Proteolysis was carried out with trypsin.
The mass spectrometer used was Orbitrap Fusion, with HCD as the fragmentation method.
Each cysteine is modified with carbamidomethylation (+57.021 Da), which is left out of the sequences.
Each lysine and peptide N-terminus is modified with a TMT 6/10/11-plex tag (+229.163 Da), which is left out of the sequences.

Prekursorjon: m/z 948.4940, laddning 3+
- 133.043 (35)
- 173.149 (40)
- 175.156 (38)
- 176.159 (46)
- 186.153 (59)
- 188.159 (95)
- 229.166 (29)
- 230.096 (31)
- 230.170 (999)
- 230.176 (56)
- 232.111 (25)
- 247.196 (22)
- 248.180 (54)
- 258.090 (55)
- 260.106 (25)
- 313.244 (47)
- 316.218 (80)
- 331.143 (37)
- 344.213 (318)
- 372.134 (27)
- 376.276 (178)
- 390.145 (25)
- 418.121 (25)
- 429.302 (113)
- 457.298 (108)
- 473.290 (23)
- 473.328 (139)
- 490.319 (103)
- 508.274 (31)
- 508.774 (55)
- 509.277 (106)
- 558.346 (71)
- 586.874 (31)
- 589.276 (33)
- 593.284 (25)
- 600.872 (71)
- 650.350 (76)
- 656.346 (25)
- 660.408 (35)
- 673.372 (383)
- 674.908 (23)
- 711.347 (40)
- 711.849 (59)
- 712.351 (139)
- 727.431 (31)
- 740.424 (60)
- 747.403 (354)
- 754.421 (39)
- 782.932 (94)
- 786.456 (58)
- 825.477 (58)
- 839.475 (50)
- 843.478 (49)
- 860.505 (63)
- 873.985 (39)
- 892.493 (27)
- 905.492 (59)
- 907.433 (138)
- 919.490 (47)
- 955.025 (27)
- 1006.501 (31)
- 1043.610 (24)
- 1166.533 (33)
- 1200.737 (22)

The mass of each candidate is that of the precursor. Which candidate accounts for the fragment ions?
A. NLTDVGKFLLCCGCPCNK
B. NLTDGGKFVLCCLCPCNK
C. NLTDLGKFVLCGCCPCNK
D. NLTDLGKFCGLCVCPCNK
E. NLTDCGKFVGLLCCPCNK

Pick D, NLTDLGKFCGLCVCPCNK. For the b and y ions, the match counts are 10 for A, 9 for B, 14 for C, 19 for D and 9 for E.

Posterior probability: 99%
Annotated peaks: 376.276: y1; 490.319: y2; 650.350: y3; 747.403: y4; 907.433: y5; 1006.501: y6; 1166.533: y7; 344.213: b1; 457.298: b2; 558.346: b3; 673.372: b4; 786.456: b5; 843.478: b6; 1200.737: b7; 600.872: b7++; 754.421: b9++; 782.932: b10++; 839.475: b11++; 919.490: b12++; 473.290: y2-NH3; 656.346: b4-NH3; 316.218: a1; 429.302: a2; 230.096: CP-CO internal; 232.111: CV-CO internal; 258.090: CP internal; 260.106: CV internal; 331.143: CGL internal; 372.134: PCN internal; 418.121: CPC internal; 133.043: C(cam) immonium; 230.170: intact tag